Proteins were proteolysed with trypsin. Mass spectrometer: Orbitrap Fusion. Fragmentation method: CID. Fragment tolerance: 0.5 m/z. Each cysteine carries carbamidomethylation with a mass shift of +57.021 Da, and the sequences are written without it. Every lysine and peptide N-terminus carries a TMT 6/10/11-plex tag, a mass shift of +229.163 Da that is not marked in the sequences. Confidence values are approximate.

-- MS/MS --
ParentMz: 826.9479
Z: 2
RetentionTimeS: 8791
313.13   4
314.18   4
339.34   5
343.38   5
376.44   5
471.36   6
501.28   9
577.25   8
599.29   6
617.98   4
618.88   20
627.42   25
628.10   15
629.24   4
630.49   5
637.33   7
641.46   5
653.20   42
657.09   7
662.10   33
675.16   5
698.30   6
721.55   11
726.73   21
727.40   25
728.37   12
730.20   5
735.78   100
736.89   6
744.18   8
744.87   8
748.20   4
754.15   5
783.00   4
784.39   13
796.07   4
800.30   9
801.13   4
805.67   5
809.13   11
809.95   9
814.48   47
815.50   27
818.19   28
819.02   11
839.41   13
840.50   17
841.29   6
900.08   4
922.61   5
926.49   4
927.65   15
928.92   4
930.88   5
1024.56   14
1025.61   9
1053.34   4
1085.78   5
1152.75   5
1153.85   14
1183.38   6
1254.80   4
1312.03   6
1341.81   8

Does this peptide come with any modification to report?
Negative.

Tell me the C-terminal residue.
It is phenylalanine (F).

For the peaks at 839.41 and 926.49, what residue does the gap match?
Here the gap is 87.08, a match for serine (S) with its residue mass of 87.03.

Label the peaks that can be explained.
313.13	y2 +FF
501.28	y4 +TS
629.24	y5 +Q
839.41	y7 +PL
926.49	y8 +S
343.38	b1 +L
471.36	b2 +Q
599.29	b3 +Q
727.40	b5 +GA
814.48	b6 +S
1024.56	b8 +PL
1152.75	b9 +Q
818.19	p-H2O++
728.37	b5 M+1
815.50	b6 M+1
1025.61	b8 M+1

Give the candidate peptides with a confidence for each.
{"LQQGASPLQTSFF": "high, 99%"}

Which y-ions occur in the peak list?
y2, y4, y5, y7 and y8.

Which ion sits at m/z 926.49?
The peak at m/z 926.49 is assigned to y8, which represents the last 8 residues (SPLQTSFF), charge 1+.